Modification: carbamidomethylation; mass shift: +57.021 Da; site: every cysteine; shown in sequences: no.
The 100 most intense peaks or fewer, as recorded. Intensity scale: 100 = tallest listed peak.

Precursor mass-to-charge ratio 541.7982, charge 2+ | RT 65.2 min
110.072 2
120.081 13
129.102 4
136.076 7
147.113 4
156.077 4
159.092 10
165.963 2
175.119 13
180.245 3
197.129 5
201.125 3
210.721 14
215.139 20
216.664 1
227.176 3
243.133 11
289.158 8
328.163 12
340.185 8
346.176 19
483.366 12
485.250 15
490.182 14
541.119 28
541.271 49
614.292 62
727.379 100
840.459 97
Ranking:
* ELLLEFYR, 0.99
Mods: none
Elemental formula: C52H79N11O14
Matched intensity: 62%
Bonds covered: 5 of 7
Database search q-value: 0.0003
Neutral mass: 1081.582 Da
Order not shown by the fragments: E1-L2, F6-Y7
What each peak is: immonium F at 120.081 | immonium Y at 136.076 | y1 at 175.119 | a2 at 215.139 | LL internal at 227.176 | b2 at 243.133 | y3 at 485.250 | y4 at 614.292 | y5 at 727.379 | y6 at 840.459

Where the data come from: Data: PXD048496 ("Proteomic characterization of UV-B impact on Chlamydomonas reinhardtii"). The biological source of the sample is Chlamydomonas reinhardtii. The sample: material: cells, membrane-enriched pellet; treatment: UV-B; time: 16 h; medium: High Salt Medium. Enzymatic digestion was performed using trypsin. Acquired on Q Exactive HF.